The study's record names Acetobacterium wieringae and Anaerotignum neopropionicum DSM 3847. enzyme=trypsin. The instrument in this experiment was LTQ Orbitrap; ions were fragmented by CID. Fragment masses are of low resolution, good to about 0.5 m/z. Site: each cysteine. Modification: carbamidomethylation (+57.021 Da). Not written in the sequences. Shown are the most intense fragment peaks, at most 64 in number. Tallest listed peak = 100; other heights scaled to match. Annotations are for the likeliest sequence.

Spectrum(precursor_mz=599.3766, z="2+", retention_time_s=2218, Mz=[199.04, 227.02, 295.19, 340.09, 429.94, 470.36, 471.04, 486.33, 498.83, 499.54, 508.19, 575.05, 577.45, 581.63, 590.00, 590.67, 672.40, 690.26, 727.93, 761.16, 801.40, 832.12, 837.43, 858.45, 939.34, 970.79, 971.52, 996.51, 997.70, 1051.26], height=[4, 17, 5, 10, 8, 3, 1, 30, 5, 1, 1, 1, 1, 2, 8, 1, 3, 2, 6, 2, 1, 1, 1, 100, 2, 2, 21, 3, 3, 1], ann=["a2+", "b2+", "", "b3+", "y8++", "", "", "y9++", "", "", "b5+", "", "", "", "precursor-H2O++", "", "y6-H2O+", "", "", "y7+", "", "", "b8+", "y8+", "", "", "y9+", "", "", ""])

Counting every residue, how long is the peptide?
The peptide is 11 residues long.

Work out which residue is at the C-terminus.
Lysine, K.

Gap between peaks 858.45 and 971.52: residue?
A gap of 113.07 fits leucine or isoleucine (L/I), residue mass 113.08.

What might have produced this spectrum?
LLLPADTIITK
How sure: 99%

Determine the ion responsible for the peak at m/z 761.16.
The ion observed at m/z 761.16 is y7+. It represents the last 7 residues (ADTIITK), charge 1+.

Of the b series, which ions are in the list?
b2, b3, b5 and b8.